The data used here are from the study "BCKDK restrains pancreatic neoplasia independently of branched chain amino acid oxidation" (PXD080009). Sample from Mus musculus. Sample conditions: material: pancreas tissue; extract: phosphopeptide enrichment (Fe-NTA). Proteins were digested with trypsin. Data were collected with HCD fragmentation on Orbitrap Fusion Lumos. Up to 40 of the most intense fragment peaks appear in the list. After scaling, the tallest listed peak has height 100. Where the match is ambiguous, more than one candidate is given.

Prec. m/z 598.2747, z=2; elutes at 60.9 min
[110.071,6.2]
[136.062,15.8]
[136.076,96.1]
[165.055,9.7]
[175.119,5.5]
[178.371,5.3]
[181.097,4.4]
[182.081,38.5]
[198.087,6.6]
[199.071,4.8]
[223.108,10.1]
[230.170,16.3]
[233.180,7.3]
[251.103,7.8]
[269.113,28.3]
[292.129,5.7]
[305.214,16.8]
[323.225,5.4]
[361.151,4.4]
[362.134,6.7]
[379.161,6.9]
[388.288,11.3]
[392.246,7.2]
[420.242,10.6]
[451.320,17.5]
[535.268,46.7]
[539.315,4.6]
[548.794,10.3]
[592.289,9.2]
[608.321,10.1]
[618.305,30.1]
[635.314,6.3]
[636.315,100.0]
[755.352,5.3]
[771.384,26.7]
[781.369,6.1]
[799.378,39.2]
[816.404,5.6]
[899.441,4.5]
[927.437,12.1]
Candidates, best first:
#1 (tmtpro)-DDTYQSY (prob. 99%)
Modified residues: a TMTpro tag on the N-terminus
Chemical formula: C46[13C]7H75N9[15N]2O20
Monoisotopic mass: 1194.5365 Da
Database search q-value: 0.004
Protein match: Scavenger receptor cysteine-rich domain-containing protein DMBT1 (Dmbt1, Q60997)
Species: Mus musculus
Neutral mass: 1194.535 Da
Specificity: one end was not made by the enzyme
Labelled peaks: 182.081 y1, 269.113 y2, 420.242 b1, 535.268 b2, 636.315 b3, 799.378 b4, 927.437 b5, 251.103 y2-18, 379.161 y3-18, 618.305 b3-18, 781.369 b4-18, 392.246 a1, 608.321 a3, 771.384 a4, 899.441 a5, 292.129 YQ internal, 136.076 Imm-Y, 305.214 whole tag